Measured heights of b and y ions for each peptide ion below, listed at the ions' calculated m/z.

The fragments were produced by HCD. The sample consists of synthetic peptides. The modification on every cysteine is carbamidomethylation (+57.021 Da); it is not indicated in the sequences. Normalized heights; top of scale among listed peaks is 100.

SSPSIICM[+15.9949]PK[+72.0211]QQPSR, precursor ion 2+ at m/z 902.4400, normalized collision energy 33
175.071:3% b2
175.119:25% y1
262.151:3% y2
272.124:3% b3
359.156:10% b4
359.204:36% y3
456.749:4% y7²⁺
472.240:5% b5
487.262:15% y4
585.324:2% b6
615.321:15% y5
912.490:100% y7
1059.525:21% y8

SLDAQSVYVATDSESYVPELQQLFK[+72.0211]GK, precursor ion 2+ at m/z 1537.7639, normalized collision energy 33
147.113:4% y1
201.123:9% b2
204.134:9% y2
316.150:27% b3
387.187:13% b4
404.250:26% y3
515.246:15% b5
551.319:27% y4
602.278:11% b6
664.403:23% y5
701.346:8% b7
792.461:17% y6
864.410:5% b8
920.520:9% y7
963.478:5% b9
1033.604:15% y8
1259.699:100% y10
1358.768:12% y11

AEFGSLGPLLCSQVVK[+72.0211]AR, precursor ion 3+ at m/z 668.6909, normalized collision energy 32
175.119:39% y1
201.087:33% b2
246.156:71% y2
322.708:27% y5²⁺
446.272:81% y3
545.341:31% y4
644.409:86% y5
759.367:19% b8
772.468:5% y6
859.500:100% y7
985.535:8% b10
1360.657:22% b13

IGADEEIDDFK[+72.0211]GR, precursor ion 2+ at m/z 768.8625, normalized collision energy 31
171.113:73% b2
175.119:71% y1
232.140:32% y2
242.150:40% b3
357.177:42% b4
432.257:29% y3
461.735:1% y7²⁺
486.219:21% b5
526.256:10% y8²⁺
579.325:30% y4
615.262:17% b6
694.352:35% y5
712.320:10% y12²⁺
809.379:100% y6
843.373:1% b8
922.463:88% y7
958.400:2% b9
1051.505:52% y8
1180.548:39% y9
1295.575:52% y10
1305.584:1% b11
1366.612:10% y11
1423.634:40% y12

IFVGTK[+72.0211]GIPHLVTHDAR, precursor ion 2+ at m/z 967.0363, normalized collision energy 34
175.119:21% y1
246.156:28% y2
261.160:19% b2
498.242:3% y4
523.281:5% y9²⁺
599.290:9% y5
698.358:10% y6
775.435:6% b7
787.426:4% y14²⁺
811.442:7% y7
836.960:3% y15²⁺
948.501:6% y8
1045.554:100% y9
1158.638:5% y10
1215.659:28% y11
1235.715:3% b11
1415.775:6% y12
1573.844:9% y14
1672.913:4% y15

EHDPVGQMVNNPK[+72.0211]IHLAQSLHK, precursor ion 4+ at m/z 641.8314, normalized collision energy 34
147.113:26% y1
240.098:4% b4²⁺
266.161:7% y7³⁺
267.109:23% b2
284.172:22% y2
382.136:33% b3
382.172:13% b7²⁺
397.256:4% y3
447.692:5% b8²⁺
448.598:6% y11³⁺
467.267:5% y8²⁺
479.188:11% b4
484.288:10% y4
497.227:7% b9²⁺
523.809:6% y9²⁺
578.257:31% b5
612.346:8% y5
623.867:8% y10²⁺
635.278:17% b6
672.393:100% y11²⁺
683.383:28% y6
729.415:24% y12²⁺
763.337:98% b7
786.436:52% y13²⁺
796.468:23% y7
835.970:22% y14²⁺
894.377:47% b8
901.491:18% y15²⁺
933.526:62% y8
993.446:9% b9
1046.611:29% y9
1246.727:4% y10
1343.779:22% y11

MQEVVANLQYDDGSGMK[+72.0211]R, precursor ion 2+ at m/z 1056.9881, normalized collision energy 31
175.119:16% y1
260.106:69% b2
375.235:9% y2
389.149:100% b3
488.217:56% b4
506.276:4% y3
563.297:12% y4
587.286:18% b5
650.329:7% y5
658.323:10% b6
671.309:1% y11²⁺
707.350:43% y6
763.849:1% y13²⁺
772.366:5% b7
813.383:1% y14²⁺
822.377:29% y7
862.917:1% y15²⁺
885.450:11% b8
927.439:1% y16²⁺
937.404:27% y8
1013.508:1% b9
1100.468:58% y9
1228.526:46% y10
1291.599:1% b11
1341.610:25% y11
1406.626:1% b12
1455.653:39% y12
1463.647:1% b13
1526.690:56% y13
1625.759:26% y14
1724.827:7% y15
1853.870:6% y16

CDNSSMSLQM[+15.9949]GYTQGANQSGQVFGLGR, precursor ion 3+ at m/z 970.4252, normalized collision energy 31
175.119:28% y1
232.140:89% y2
275.161:2% y5²⁺
345.224:6% y3
402.246:89% y4
524.780:2% y10²⁺
549.314:100% y5
564.172:1% b5
617.320:1% y12²⁺
648.383:41% y6
760.384:10% y15²⁺
776.441:19% y7
833.463:54% y8
870.427:3% y17²⁺
920.495:81% y9
943.944:2% y18²⁺
1048.553:19% y10
1162.596:45% y11
1173.552:4% y22²⁺
1227.444:1% b11
1233.633:23% y12
1290.655:41% y13
1418.714:13% y14
1519.761:13% y15
1739.846:4% y17

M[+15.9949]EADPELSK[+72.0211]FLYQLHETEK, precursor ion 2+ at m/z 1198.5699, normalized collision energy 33
147.113:53% y1
277.085:58% b2
348.122:39% b3
463.149:93% b4
643.305:68% y5
756.389:40% y6
1047.510:100% y8
1160.595:65% y9
1307.663:53% y10
1594.811:67% y12

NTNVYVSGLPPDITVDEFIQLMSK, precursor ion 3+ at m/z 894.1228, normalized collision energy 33
147.113:51% y1
216.098:71% b2
234.145:51% y2
330.141:28% b3
365.185:32% y3
429.209:40% b4
478.269:27% y4
592.273:19% b5
606.328:30% y5
691.341:11% b6
719.412:9% y6
835.394:12% b8
866.480:18% y7
866.945:100% y15²⁺
948.479:18% b9
995.514:17% y18²⁺
995.523:17% y8
1045.531:24% b10
1110.550:51% y9
1142.584:5% b11
1209.618:15% y10
1310.666:23% y11
1635.830:17% y14
1732.883:11% y15